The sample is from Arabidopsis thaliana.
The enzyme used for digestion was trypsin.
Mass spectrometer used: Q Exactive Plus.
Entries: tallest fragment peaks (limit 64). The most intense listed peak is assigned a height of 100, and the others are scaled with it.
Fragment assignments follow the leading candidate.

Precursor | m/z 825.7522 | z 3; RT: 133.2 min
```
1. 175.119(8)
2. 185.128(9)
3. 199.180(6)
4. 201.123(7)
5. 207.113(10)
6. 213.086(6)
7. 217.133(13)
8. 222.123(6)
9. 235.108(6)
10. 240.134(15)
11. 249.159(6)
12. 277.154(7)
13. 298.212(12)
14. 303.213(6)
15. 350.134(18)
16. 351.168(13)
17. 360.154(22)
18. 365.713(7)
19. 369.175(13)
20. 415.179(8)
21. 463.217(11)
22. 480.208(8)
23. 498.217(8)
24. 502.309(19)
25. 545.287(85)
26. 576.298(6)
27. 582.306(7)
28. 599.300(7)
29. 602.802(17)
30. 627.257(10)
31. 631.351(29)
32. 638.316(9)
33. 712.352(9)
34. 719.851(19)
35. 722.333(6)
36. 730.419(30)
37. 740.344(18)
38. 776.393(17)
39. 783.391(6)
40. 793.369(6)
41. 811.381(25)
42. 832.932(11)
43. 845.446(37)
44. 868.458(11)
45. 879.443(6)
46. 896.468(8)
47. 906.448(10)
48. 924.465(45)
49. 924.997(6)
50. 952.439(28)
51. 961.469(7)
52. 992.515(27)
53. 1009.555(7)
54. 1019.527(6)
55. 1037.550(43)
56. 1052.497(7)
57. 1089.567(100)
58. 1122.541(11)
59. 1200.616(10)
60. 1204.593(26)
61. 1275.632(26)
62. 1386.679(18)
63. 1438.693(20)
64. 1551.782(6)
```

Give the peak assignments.
y2	303.213
y4	502.309
y5	631.351
y6	730.419
y6++	365.713
y7	845.446
y8	992.515
y9	1089.567
y9++	545.287
y10	1204.593
y10++	602.802
y11	1275.632
y11++	638.316
y12	1438.693
y12++	719.851
y13	1551.782
y13++	776.393
y14++	832.932
y15++	868.458
y16++	924.997
b2	240.134
b3	369.175
b4	498.217
b5	627.257
b6	740.344
b7	811.381
b8	924.465
b9	1037.550
b10	1200.616
b12	1386.679
b2-H2O	222.123
b3-H2O	351.168
b4-H2O	480.208
b6-H2O	722.333
b7-H2O	793.369
b8-H2O	906.448
a6	712.352
a7	783.391
a8	896.468
a9	1009.555
int(LA)	185.128
int(YA-CO)	207.113
int(DP)	213.086
int(YA)	235.108
int(LY-CO)	249.159
int(LY)	277.154
int(LAL)	298.212
int(YAD)	350.134
int(DPF)	360.154
int(DVEA)	415.179
int(LYAD)	463.217

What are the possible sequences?
[Gln->pyro-Glu]-QKEEELALLYADPFDVEAQRK
Assignment confidence: 99%

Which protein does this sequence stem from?
Protein DNA-DAMAGE INDUCIBLE 1 (DDI1, Q1EBV4), residues 151 to 171 (shared; other genes: 1).